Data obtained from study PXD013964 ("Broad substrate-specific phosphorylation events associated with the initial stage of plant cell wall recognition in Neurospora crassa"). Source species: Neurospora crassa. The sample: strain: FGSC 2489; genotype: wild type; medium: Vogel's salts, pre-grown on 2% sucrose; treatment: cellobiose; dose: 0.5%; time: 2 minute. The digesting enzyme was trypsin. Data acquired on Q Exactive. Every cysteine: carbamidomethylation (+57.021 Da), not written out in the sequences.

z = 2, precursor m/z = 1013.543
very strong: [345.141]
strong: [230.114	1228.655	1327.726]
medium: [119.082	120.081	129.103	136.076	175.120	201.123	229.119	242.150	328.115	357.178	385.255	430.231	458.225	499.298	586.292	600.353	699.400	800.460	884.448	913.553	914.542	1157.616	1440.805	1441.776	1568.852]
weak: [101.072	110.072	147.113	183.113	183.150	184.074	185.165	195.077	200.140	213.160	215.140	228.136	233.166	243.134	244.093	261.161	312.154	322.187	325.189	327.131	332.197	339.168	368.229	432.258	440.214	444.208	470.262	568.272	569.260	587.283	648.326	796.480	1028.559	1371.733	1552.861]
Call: unidentified
Observed mass: 2025.071 Da